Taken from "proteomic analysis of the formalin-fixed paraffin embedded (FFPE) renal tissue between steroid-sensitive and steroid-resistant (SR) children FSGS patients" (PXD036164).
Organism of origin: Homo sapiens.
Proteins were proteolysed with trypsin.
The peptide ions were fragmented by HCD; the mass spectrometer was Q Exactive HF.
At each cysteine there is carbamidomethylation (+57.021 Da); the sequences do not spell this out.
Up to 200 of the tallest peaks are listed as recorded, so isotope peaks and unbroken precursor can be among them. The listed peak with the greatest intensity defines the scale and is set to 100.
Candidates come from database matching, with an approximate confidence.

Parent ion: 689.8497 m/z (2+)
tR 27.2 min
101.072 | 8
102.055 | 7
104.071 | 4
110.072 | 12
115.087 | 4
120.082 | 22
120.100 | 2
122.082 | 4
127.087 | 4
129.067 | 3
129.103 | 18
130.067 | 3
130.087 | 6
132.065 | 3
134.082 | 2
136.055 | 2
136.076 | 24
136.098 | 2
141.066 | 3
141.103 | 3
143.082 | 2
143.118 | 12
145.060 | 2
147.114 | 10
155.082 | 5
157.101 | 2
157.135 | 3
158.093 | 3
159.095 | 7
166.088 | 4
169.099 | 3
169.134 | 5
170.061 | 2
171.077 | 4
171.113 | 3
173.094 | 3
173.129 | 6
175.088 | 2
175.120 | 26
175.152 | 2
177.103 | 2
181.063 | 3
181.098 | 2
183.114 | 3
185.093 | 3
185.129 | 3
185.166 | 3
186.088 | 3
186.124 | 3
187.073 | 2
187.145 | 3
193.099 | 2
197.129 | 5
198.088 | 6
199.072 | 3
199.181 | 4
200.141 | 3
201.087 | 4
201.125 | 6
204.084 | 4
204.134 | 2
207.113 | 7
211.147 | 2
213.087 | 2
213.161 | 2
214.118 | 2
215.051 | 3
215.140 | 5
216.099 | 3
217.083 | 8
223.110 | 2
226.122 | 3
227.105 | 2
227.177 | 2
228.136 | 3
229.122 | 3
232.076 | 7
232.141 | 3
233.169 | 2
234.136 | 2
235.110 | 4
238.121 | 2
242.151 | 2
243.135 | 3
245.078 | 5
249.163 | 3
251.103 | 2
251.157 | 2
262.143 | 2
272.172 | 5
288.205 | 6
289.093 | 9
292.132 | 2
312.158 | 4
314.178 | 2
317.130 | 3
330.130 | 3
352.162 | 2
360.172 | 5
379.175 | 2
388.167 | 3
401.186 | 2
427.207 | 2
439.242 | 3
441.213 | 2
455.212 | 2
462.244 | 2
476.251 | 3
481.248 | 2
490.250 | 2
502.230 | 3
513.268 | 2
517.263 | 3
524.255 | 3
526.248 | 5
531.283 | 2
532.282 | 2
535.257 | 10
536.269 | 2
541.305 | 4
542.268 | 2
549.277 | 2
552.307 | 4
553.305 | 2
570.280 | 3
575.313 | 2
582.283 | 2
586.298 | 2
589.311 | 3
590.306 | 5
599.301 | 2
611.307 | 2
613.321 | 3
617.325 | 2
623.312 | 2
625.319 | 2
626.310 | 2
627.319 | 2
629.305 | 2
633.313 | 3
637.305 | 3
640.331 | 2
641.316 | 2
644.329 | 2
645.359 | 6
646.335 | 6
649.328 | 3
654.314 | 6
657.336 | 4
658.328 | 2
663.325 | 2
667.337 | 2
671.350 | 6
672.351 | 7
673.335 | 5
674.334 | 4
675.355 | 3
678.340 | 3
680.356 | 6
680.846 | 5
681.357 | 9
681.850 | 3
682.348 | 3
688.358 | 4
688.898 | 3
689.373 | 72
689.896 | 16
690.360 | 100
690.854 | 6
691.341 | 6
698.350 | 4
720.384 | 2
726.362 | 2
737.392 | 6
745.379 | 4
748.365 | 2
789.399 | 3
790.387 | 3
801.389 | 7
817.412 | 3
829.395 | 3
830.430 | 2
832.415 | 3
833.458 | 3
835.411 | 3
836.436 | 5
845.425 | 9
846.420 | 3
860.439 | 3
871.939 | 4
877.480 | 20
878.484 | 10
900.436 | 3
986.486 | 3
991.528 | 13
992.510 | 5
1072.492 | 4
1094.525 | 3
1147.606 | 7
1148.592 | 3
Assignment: ACGVNPVETYIR
Probability: 99%
Competing matches: nothing close
Chemical formula: C59H95N17O19S
Monoisotopic mass: 1377.6711 Da
Precursor error: +10.0 ppm
Bonds covered: 9 of 11
Organism: Homo sapiens
Ion assignments:
102.055	imm E
136.076	imm Y
158.093	y1-NH3
175.120	y1
204.084	a2
232.076	b2
288.205	y2
289.093	b3
317.130	CGV internal
360.172	a4
388.167	b4
439.242	y7++
552.307	y4
654.314	y11++
680.846	precursor-H2O++
681.357	y5
860.439	y7-NH3
877.480	y7
878.484	y7 13C
991.528	y8
1147.606	y10